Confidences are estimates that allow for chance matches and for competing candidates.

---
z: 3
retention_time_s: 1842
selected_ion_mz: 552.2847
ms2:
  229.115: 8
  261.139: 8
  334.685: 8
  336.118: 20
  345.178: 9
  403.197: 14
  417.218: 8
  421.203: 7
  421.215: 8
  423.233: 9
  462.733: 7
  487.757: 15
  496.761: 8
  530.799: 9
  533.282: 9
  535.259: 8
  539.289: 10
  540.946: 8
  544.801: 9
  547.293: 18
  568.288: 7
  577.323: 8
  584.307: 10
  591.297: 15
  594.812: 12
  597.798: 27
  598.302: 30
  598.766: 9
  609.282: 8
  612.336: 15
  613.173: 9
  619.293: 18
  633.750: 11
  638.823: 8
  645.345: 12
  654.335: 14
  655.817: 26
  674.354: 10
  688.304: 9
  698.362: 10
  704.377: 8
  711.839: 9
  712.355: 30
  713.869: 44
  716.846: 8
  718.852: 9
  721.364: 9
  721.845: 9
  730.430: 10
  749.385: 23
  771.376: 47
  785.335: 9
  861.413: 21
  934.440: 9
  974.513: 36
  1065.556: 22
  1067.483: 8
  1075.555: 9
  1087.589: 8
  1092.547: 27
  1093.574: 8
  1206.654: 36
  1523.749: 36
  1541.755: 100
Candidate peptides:
1. LDGYITDKHHLELT (near certain, 99%)
Theoretical neutral mass: 1653.8362 Da
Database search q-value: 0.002
From protein: OAR protein (CCNA_00974, A0A0H3C6X0)
Organism: Caulobacter vibrioides
Stretches of unproven order: G3-Y4, D7-K8, H10-T14
What each peak is: 229.115: b2; 336.118: DGY internal; 345.178: TDK internal; 487.757: y8-18(2+); 496.761: y8(2+); 547.293: y9(2+); 594.812: y10-18(2+); 612.336: y5; 638.823: b11-17(2+); 713.869: y12(2+); 749.385: y6; 771.376: y13(2+); 974.513: y8-18; 1075.555: y9-18; 1093.574: y9; 1206.654: y10; 1523.749: y13-18; 1541.755: y13

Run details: Taxonomy: Caulobacter vibrioides NA1000. Sample details: strain: NA1000; material: whole cells. The digest was prepared with trypsin. Source instrument: timsTOF Pro.